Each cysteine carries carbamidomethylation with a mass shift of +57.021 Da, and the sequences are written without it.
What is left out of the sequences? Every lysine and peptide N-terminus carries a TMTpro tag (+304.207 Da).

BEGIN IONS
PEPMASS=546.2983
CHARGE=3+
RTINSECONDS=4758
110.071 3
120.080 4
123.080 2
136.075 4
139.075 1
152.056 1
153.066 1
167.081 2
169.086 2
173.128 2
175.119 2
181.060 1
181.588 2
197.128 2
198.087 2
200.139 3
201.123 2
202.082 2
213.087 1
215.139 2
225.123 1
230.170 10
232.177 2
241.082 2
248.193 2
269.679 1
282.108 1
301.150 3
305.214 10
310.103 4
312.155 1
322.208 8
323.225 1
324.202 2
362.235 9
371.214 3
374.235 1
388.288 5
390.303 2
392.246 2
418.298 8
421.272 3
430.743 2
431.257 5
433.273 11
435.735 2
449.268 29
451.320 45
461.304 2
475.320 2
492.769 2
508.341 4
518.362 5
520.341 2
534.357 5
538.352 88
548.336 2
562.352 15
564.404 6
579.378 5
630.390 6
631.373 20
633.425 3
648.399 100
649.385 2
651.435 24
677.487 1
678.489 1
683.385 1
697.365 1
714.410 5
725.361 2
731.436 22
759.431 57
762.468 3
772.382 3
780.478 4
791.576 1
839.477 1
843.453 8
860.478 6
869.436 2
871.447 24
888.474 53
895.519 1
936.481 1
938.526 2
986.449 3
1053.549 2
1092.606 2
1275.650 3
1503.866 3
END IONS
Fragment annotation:
451.32 → y1 +K
538.35 → y2 +S
269.68 → y2++
651.44 → y3 +L
780.48 → y4 +E
1275.65 → y8
362.24 → b1 +G
449.27 → b2 +S
562.35 → b3 +L
986.45 → b6 +S[Phospho]QE
520.34 → y2-H2O
633.43 → y3-H2O
762.47 → y4-H2O
431.26 → b2-H2O
631.37 → b4-H3PO4
759.43 → b5-H3PO4
888.47 → b6-H3PO4
421.27 → a2
534.36 → a3
173.13 → internal-SL-CO
201.12 → internal-SL
305.21 → cleaved tag
Peptide: GSLS[Phospho]QELSK [99%]
Modified residues: phosphorylation on S4
Formula: C55[13C]14H120N13[15N]4O25P
Bond coverage: 7 of 8
Species: Mus musculus
Order taken from the database: S4-Q5

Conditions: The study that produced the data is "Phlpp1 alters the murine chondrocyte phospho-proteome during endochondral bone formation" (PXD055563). The sample under study is from Mus musculus. Conditions of this sample: material: chondrocytes; extract: phosphopeptide enriched (Fe-NTA); fraction: 08. Protease: trypsin. Note that the instrument was Orbitrap Fusion Lumos.